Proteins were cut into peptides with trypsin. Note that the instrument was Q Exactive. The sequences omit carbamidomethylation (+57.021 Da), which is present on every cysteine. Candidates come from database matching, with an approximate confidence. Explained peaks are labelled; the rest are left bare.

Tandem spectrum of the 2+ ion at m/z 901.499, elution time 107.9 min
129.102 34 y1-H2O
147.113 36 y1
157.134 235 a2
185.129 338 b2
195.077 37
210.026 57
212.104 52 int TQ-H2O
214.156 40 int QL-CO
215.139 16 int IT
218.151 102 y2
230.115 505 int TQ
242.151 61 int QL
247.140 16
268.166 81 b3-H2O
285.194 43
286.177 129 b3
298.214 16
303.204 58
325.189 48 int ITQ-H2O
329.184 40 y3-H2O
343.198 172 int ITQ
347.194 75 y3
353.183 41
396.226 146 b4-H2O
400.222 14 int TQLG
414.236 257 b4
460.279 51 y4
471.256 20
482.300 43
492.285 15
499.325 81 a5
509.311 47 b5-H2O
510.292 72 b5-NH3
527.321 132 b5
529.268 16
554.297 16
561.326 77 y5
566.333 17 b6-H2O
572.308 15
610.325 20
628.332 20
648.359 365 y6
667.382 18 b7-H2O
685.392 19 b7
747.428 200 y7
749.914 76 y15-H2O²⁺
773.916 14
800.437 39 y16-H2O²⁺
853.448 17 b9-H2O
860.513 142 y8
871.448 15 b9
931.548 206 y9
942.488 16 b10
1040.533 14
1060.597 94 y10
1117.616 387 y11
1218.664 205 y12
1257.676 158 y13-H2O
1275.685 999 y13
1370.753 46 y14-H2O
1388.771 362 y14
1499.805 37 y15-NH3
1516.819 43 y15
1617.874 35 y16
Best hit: AITQLGTGEALVSTLEAK (very strong)
Mods: none; Monoisotopic mass: 1800.9833 Da; Bonds covered: 16 of 17; Residues the ladder does not order: A1-I2